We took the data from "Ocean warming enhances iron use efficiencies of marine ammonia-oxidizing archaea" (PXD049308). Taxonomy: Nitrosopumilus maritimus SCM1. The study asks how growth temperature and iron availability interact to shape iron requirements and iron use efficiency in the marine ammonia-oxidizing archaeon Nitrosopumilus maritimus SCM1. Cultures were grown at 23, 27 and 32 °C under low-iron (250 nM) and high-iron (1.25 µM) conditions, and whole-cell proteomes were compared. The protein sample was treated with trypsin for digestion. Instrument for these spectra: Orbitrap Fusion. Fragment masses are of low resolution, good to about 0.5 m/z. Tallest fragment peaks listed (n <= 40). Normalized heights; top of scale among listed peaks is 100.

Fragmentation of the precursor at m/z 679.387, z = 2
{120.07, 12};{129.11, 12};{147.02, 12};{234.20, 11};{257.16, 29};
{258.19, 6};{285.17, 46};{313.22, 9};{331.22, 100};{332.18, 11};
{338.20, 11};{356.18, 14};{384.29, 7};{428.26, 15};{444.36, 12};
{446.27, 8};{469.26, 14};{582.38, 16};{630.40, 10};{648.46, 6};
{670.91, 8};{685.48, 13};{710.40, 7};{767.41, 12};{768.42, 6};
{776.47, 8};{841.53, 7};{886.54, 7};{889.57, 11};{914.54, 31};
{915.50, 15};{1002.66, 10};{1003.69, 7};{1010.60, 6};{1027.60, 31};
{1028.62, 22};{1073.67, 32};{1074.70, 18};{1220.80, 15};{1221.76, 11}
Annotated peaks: 147.02: y1 +K, 234.20: y2 +S, 331.22: y3 +P, 444.36: y4 +I, 648.46: y6 +GF, 776.47: y7 +Q, 889.57: y8 +I, 1002.66: y9 +L, 1073.67: y10 +A, 1220.80: y11 +F, 285.17: b2 +HF, 356.18: b3 +A, 469.26: b4 +L, 582.38: b5 +I, 710.40: b6 +Q, 767.41: b7 +G, 384.29: b7++, 914.54: b8 +F, 1027.60: b9 +I, 129.11: y1-H2O, 313.22: y3-H2O, 630.40: y6-H2O, 338.20: b3-H2O, 1010.60: b9-NH3, 257.16: a2, 886.54: a8, 120.07: immonium F, 768.42: b7 isotope, 915.50: b8 isotope, 1003.69: y9 isotope, 1028.62: b9 isotope, 1074.70: y10 isotope, 1221.76: y11 isotope
Interpretation: HFALIQGFIPSK [99%]
Modified residues: none
Monoisotopic mass: 1356.7554 Da
Matched intensity: 89%
Cleavages seen: 11 of 11
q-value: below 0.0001
Residues whose order the peaks leave open: none